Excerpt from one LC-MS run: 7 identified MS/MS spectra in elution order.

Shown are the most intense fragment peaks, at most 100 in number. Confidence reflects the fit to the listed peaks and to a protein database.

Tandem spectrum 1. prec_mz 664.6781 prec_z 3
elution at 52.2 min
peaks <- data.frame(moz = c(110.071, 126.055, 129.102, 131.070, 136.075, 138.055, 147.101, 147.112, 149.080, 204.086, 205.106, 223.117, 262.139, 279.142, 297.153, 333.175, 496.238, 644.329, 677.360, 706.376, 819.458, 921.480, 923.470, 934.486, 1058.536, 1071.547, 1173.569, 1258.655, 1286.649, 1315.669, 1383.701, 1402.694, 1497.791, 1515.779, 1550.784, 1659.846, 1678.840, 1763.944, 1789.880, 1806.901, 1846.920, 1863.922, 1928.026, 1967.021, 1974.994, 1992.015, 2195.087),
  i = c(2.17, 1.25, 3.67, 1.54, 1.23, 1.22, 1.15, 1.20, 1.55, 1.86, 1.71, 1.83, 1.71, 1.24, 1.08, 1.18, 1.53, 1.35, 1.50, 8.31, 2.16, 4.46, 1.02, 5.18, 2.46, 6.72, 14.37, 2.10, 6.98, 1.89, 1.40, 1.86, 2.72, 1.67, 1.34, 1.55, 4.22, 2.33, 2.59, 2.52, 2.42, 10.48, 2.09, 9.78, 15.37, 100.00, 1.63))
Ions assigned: 147.112 is y1+, 262.139 is y2+, 333.175 is y3+, 496.238 is y4+, 706.376 is y6+, 819.458 is y7+, 934.486 is y8+, 1071.547 is y9+, 1315.669 is y11+, 1402.694 is y12+, 1515.779 is y13+, 1678.840 is y14+, 1806.901 is y15+, 1863.922 is y16+, 677.360 is b6+, 921.480 is b8+, 1058.536 is b9+, 1173.569 is b10+, 1286.649 is b11+, 1383.701 is b12+, 1659.846 is b14+, 129.102 is y1-H2O+, 1789.880 is y15-NH3+, 297.153 is b3-NH3+, 149.080 is b3-NH3++, 1258.655 is a11+, 1992.015 is prec+, 110.071 is H immonium, 136.075 is Y immonium
Assignment: KGQYISPFHDIPIYADK
Chance of being right: 0.99
Bonds covered: 15 of 16

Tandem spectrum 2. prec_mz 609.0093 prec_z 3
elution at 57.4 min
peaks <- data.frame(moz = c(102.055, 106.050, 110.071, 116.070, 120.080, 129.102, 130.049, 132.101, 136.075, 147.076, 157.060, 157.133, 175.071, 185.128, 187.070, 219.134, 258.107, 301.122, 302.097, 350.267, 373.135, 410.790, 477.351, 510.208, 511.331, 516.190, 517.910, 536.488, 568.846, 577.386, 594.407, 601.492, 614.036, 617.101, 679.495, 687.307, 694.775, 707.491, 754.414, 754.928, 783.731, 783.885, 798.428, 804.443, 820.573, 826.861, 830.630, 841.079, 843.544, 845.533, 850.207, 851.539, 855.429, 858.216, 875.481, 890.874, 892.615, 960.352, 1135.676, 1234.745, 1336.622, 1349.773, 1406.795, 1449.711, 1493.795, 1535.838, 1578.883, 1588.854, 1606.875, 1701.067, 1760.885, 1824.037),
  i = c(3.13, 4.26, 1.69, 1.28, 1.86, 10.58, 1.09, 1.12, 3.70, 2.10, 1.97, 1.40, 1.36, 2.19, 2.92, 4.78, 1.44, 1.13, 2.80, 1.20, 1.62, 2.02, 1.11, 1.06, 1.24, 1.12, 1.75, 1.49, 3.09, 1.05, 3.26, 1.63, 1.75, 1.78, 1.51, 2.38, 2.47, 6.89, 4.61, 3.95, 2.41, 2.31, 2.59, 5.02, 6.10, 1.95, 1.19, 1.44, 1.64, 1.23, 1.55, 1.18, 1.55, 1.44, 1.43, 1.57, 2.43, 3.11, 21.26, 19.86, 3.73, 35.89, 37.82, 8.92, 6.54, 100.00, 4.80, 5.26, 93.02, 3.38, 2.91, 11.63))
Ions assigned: 106.050 is y1+, 219.134 is y2+, 594.407 is b5+, 707.491 is b6+, 820.573 is b7+, 410.790 is b7++, 1135.676 is b10+, 1234.745 is b11+, 1349.773 is b12+, 1406.795 is b13+, 1535.838 is b14+, 1606.875 is b15+, 577.386 is b5-NH3+, 1588.854 is b15-H2O+, 679.495 is a6+, 1578.883 is a15+, 157.133 is internal IA-CO, 185.128 is internal IA, 187.070 is internal GE, 258.107 is internal GEA, 302.097 is internal DGE, 373.135 is internal DGEA, 102.055 is E immonium
Assignment: RKPLVIIAEDVDGEALS
Chance of being right: 0.98
Bonds covered: 10 of 16

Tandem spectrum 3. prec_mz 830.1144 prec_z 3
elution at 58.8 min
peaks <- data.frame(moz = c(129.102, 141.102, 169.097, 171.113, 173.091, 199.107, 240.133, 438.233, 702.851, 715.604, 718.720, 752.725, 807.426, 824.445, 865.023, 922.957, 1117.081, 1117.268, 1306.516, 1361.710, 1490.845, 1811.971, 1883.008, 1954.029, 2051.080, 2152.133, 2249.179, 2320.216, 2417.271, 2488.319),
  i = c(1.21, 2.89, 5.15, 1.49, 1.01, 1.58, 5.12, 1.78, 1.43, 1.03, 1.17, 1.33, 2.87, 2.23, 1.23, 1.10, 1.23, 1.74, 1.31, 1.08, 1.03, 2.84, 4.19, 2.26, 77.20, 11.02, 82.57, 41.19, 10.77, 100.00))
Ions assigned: 1811.971 is y15+, 1883.008 is y16+, 1954.029 is y17+, 2051.080 is y18+, 2152.133 is y19+, 2249.179 is y20+, 2320.216 is y21+, 2417.271 is y22+, 169.097 is b2+, 240.133 is b3+, 438.233 is b5+, 141.102 is a2+, 2488.319 is prec+, 171.113 is internal PT-CO, 199.107 is internal PT
Assignment: APAPTPAAEILLTPAREERPPYQ
Chance of being right: 0.90
Bonds covered: 8 of 22

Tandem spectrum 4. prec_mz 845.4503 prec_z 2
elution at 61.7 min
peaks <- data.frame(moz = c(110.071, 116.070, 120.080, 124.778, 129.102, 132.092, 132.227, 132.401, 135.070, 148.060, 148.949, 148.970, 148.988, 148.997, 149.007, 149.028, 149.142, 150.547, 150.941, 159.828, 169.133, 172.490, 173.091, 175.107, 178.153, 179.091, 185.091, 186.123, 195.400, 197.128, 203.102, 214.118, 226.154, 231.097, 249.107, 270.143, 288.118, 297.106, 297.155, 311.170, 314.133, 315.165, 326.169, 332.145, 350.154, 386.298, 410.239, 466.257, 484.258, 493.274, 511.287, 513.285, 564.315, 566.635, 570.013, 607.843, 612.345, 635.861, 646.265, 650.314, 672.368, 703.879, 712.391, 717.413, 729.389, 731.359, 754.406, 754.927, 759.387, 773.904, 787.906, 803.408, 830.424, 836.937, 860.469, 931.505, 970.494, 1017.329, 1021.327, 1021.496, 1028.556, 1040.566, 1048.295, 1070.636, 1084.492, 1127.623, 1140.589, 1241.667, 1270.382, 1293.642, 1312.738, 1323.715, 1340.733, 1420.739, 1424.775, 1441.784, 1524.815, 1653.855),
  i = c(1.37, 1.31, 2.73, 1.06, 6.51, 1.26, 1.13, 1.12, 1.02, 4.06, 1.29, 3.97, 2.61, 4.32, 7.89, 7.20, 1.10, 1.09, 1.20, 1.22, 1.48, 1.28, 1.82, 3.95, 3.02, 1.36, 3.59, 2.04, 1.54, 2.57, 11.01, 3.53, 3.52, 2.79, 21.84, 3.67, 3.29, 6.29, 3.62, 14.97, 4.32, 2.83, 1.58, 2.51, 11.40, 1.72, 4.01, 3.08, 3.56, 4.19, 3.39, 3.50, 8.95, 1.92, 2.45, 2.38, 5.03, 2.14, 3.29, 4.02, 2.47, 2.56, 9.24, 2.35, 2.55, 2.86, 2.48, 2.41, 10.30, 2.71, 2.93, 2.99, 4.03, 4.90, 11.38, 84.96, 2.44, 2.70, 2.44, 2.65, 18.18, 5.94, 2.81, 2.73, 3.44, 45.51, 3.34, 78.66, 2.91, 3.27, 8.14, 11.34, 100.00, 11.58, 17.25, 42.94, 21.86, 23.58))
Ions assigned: 148.060 is y1+, 249.107 is y2+, 350.154 is y3+, 759.387 is y7+, 830.424 is y8+, 226.154 is b2+, 513.285 is b5+, 860.469 is b8+, 931.505 is b9+, 466.257 is b9++, 1028.556 is b10+, 1127.623 is b11+, 564.315 is b11++, 1241.667 is b12+, 1340.733 is b13+, 1441.784 is b14+, 231.097 is y2-H2O+, 332.145 is y3-H2O+, 1323.715 is b13-NH3+, 712.391 is b14-H2O++, 1524.815 is b15-H2O+, 1312.738 is a13+, 836.937 is prec-NH3++, 169.133 is internal PV-CO, 175.107 is internal TT-CO, 185.091 is internal TT-H2O, 186.123 is internal VN-CO, 197.128 is internal PV, 203.102 is internal TT, 214.118 is internal VN, 297.155 is internal NVT-H2O, 311.170 is internal PVN, 315.165 is internal NVT, 410.239 is internal PVNV, 484.258 is internal PGMVV, 511.287 is internal PVNVT, 120.080 is F immonium
Assignment: KPGMVVTFAPVNVTTE
Chance of being right: 0.99
Bonds covered: 10 of 15

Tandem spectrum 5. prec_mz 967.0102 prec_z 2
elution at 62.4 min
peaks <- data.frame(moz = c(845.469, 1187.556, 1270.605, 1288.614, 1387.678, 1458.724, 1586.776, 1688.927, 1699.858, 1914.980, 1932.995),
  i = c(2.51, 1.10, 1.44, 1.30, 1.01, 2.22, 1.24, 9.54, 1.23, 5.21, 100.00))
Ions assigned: 1688.927 is y15+, 1187.556 is b10+, 1288.614 is b11+, 1387.678 is b12+, 1458.724 is b13+, 1586.776 is b14+, 1699.858 is b15+, 1270.605 is b11-H2O+, 1932.995 is prec+
Assignment: EDLRSWTAVETVAQISK
Chance of being right: 0.90
Bonds covered: 7 of 16

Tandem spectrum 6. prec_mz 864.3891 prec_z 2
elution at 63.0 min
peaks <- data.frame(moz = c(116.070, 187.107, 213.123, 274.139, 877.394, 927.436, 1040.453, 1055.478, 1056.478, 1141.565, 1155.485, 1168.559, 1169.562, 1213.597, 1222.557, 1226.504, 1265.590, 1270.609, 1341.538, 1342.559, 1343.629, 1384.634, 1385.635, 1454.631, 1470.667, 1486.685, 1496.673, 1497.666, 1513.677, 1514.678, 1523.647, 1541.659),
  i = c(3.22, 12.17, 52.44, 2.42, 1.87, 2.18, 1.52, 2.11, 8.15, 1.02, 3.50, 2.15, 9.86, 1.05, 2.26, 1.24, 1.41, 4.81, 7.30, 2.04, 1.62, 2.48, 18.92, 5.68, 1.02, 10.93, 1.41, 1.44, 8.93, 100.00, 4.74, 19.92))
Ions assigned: 187.107 is y2+, 274.139 is y3+, 877.394 is b7+, 1040.453 is b8+, 1155.485 is b9+, 1226.504 is b10+, 1341.538 is b11+, 1454.631 is b12+, 1541.659 is b13+, 1523.647 is b13-H2O+
Assignment: ENRFSGWYDADLSPA
Chance of being right: 0.99
Bonds covered: 7 of 14
Probably mixed in: GDSSIRYFEITDEPP (2+), giving 116.070 is y1+, 213.123 is y2+, 1055.478 is b9+, 1168.559 is b10+, 1384.634 is b12+, 1513.677 is b13+

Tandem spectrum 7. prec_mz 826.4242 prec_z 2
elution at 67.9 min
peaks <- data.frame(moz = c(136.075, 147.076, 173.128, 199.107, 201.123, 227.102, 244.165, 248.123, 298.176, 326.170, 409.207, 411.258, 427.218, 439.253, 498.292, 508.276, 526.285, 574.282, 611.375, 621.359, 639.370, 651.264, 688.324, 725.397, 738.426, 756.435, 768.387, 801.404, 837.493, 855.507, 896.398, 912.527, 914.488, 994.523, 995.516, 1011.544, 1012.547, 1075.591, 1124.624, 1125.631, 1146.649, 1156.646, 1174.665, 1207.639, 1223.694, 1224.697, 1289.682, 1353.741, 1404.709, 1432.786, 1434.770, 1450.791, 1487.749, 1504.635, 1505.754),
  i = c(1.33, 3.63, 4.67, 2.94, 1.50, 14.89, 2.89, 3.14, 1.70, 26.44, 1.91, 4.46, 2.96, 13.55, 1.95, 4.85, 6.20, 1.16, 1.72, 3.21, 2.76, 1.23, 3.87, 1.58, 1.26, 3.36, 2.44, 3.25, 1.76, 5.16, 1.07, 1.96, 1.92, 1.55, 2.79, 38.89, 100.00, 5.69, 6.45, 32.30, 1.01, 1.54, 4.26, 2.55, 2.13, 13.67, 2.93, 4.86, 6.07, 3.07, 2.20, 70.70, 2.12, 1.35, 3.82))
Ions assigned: 147.076 is y1+, 248.123 is y2+, 896.398 is y8+, 227.102 is b2+, 756.435 is b6+, 855.507 is b7+, 912.527 is b8+, 1075.591 is b9+, 1174.665 is b10+, 1289.682 is b11+, 1404.709 is b12+, 1505.754 is b13+, 738.426 is b6-H2O+, 837.493 is b7-H2O+, 1156.646 is b10-H2O+, 1487.749 is b13-H2O+, 199.107 is a2+, 136.075 is Y immonium
Assignment: EPRFIIVGYVDDTQ
Chance of being right: 0.90
Bonds covered: 9 of 13
Probably mixed in: SLPEVLPILNSNEPK (2+), giving 201.123 is b2+, 244.165 is y2+, 298.176 is b3+, 427.218 is b4+, 526.285 is b5+, 574.282 is y5+, 639.370 is b6+, 688.324 is y6+, 801.404 is y7+, 914.488 is y8+, 1011.544 is y9+, 1124.624 is y10+, 1223.694 is y11+

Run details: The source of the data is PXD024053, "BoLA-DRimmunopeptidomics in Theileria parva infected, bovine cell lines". Species sampled: Bos taurus. Undigested sample; no protease applied.